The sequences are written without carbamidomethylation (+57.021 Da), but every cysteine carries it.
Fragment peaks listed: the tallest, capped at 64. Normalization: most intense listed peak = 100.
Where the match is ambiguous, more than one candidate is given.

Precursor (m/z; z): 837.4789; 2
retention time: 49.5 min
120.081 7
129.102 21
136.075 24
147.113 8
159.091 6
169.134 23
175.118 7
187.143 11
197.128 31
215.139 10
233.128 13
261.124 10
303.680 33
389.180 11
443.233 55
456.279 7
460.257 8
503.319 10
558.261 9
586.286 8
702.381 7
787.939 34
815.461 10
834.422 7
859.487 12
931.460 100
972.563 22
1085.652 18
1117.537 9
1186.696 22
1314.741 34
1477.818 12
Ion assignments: none
Likeliest peptide: no confident match
Precursor neutral mass: 1672.943 Da

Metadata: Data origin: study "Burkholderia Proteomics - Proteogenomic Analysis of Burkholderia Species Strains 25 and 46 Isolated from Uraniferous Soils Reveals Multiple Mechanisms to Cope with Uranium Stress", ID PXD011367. The sample is from Burkholderia sp. H5.7(2011). Recorded for this sample: strain: SRS-46; genome: SAMN08567954; material: cells; treatment: uranyl nitrate; dose: 1000 µM uranium; time: 1 day; medium: 4 M medium with 0.04% yeast extract. The enzyme used for digestion was trypsin. Data acquired on Q Exactive.